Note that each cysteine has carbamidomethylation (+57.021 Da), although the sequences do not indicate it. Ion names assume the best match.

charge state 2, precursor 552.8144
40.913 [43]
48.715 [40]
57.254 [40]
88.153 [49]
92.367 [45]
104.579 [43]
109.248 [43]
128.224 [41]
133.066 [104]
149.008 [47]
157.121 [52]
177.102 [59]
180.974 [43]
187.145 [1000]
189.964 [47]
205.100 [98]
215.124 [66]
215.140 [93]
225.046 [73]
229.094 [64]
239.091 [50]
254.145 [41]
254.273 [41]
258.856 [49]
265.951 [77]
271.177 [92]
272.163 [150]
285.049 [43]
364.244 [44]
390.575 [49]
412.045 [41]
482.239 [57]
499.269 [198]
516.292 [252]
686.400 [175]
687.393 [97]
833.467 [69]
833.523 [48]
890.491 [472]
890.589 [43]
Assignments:
516.292: y4
833.467: y7 +FGL
890.491: y8 +G
215.140: b2 +TL
272.163: b3 +G
686.400: b7
271.177: y2-NH3
499.269: y4-NH3
254.145: b3-H2O
187.145: a2
177.102: internal-GF-CO
205.100: internal-GF
Best hit: TLGFGLPMLR
Confidence in the match: 0.90
Lower-ranked matches: none found
Modified residues: none
Elemental formula: C51H85N13O12S
Monoisotopic mass: 1103.6161 Da
Intensity explained: 65%
Bonds covered: 4 of 9
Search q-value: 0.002

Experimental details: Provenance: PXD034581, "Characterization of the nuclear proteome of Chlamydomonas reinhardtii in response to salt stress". The sample is from Chlamydomonas reinhardtii. Conditions of this sample: strain: CC-503 cw92 mt+; material: cells; extract: nuclear proteins; medium: TAP medium; time: 24 h. The enzyme used for digestion was trypsin. Note that the instrument was maXis.